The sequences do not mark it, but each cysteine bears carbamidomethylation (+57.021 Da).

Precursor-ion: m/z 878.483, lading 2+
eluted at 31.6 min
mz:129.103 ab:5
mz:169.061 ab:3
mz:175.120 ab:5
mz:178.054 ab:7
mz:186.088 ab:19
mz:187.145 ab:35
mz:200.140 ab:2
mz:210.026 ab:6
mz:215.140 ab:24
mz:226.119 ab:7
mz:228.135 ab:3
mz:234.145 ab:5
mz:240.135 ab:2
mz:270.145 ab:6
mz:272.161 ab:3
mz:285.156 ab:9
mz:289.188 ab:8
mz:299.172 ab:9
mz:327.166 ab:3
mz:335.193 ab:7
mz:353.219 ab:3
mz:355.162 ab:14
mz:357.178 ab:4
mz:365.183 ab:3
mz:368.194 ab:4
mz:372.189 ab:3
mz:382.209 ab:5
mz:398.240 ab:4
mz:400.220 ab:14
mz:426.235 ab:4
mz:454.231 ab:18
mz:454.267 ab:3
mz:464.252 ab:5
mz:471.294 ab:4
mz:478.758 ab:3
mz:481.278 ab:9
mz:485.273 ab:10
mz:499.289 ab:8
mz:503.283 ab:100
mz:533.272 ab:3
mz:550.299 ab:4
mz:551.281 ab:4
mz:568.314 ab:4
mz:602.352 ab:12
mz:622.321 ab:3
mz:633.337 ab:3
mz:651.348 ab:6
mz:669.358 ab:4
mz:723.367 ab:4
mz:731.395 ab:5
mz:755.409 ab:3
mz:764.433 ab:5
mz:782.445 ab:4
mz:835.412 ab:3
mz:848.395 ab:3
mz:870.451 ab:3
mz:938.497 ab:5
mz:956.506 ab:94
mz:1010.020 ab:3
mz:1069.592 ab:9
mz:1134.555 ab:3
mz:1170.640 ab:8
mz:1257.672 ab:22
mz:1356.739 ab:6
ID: TIGQVSTIPQEVPATSK - secure
Mods: none; Elemental formula: C76H130N20O27; Calculated mass: 1754.9414 Da; Matched intensity: 84%; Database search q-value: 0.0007; Protein match: Uncharacterized protein (NITINOP_1581, A0A0S4KQ46); Residues: 277-293; Observed mass: 1754.951 Da
Peak identities: 129.10 y1-H2O; 186.09 int. GQ; 187.15 a2; 200.14 int. QV-CO; 215.14 b2; 226.12 int. PQ; 228.14 int. QV; 234.15 y2; 270.15 int. PAT; 272.16 b3; 285.16 int. GQV; 299.17 int. IGQ; 335.19 y3; 355.16 int. PQE; 357.18 int. QEV; 372.19 int. GQVS; 382.21 b4-H2O; 398.24 int. IGQV; 400.22 b4; 454.23 int. PQEV; 471.29 a5; 478.76 y9++; 481.28 b5-H2O; 485.27 y5-H2O; 499.29 b5; 503.28 y5; 551.28 int. PQEVP; 568.31 b6-H2O; 602.35 y6; 622.32 int. PQEVPA; 669.36 b7-H2O; 731.40 y7; 782.45 b8-H2O; 938.50 y9-H2O; 956.51 y9; 1069.59 y10; 1170.64 y11; 1257.67 y12; 1356.74 y13

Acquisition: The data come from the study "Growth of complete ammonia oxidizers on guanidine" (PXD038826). The sample was obtained from Candidatus Nitrospira inopinata. Digestion was done with trypsin. Acquisition: HCD on Q Exactive HF.